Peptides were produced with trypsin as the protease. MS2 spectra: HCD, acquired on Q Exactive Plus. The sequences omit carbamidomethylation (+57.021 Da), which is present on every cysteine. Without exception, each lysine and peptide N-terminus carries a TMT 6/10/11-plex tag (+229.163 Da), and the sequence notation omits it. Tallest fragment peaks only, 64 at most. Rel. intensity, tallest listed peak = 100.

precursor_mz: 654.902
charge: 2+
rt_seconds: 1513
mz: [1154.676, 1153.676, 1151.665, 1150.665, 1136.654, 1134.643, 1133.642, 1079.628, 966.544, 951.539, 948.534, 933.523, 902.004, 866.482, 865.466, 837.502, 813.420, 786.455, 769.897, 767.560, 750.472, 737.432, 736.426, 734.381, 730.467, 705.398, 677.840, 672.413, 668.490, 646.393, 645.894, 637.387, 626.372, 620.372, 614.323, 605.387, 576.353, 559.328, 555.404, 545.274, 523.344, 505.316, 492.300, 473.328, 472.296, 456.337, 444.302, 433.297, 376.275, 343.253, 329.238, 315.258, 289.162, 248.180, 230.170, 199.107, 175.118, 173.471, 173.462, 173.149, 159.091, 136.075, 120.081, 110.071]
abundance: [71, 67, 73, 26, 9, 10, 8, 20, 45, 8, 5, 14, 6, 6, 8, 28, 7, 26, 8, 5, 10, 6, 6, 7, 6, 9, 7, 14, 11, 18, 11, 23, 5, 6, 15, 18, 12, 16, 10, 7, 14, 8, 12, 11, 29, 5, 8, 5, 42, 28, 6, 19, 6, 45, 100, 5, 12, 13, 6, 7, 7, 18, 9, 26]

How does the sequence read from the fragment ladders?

The neutral mass calculated from the precursor m/z 654.902 and charge 2+ is 1307.789 Da.

y series, C-terminal end first, starting from the mass of water plus a proton (19.018):
y1 376.275: +357.257 = K(+229.16)
y2 523.344: +147.069 = F
y3 637.387: +114.043 = N
y4 750.472: +113.085 = L/I
y5 837.502: +87.030 = S
y6 966.544: +129.042 = E
Beyond the last y ion, up to the whole peptide (MH+): 342.25 = L/I with the terminal +229.16

Beginning at a proton (1.007), read the b ions from the N-terminus:
b1 343.253: +342.246 = L/I with the terminal +229.16
b2 472.296: +129.043 = E
b3 559.328: +87.032 = S
b4 672.413: +113.085 = L/I
b5 786.455: +114.042 = N
b6 933.523: +147.068 = F
Taking water and the last b ion from MH+ leaves 357.26 = K(+229.16)

The assignment is IESLNFK, and calculation gives its mass as 1307.785 Da. The steps do not tell L from I, so the letters chosen there are not shown by the ladders.

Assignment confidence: highly likely, 90%
Fragment ions: 230.170: whole tag | 966.544: y6 | 376.275: y1 | 472.296: b2 | 343.253: b1 | 837.502: y5 | 786.455: b5 | 637.387: y3 | 315.258: a1 | 559.328: b3 | 933.523: b6 | 672.413: b4 | 523.344: y2 | 645.894: parent-H2O 2+ | 750.472: y4 | 120.081: Imm-F | 444.302: a2 | 948.534: y6-H2O